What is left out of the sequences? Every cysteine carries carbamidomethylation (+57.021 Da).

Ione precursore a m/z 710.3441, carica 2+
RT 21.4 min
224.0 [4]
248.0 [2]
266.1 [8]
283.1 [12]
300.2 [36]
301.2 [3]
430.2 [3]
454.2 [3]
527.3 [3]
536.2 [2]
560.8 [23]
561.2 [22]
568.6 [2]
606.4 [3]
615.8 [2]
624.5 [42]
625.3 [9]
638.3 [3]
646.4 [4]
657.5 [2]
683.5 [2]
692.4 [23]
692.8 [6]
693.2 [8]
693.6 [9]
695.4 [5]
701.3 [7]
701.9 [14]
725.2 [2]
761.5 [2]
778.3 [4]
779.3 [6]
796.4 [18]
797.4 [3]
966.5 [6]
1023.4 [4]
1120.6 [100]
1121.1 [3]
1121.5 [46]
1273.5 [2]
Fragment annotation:
y12 1120.6
y6 624.5
b3 300.2
y12^2 560.8
b9 796.4
b3-17 283.1
y6 M+1 625.3
p-18^2 701.3
b9-17 779.3
y10 966.5
y7 695.4
y11 1023.4
b9-18 778.3
b9 M+1 797.4
b7 638.3
b5 454.2
y5 527.3
y6-18 606.4
y4 430.2
b14 1273.5
Plausible peptides:
#1 NGQPGPSSAPPPADK (almost certain)
Precursor error: -3.8 ppm; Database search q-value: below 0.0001; Protein: V-SNARE coiled-coil homology domain-containing protein (AB1Y20_018651, A0AB34JQJ9); Protein positions: 5-19; Protein's organism: Prymnesium parvum; Neutral mass: 1418.674 Da; Order not shown by the fragments: N1-Q3, P6-S7, P12-D14

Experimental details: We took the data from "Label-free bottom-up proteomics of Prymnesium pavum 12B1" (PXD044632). The sample originates from Prymnesium parvum. Recorded for this sample: strain: 12B1; material: lyophilized cell pellet; extract: tryptic peptides (urea/SDS lysate). Digestion of the proteins employed trypsin. MS instrument: Orbitrap Fusion | fragmentation: CID. Fragments were measured at unit resolution, so match them within 0.5 m/z.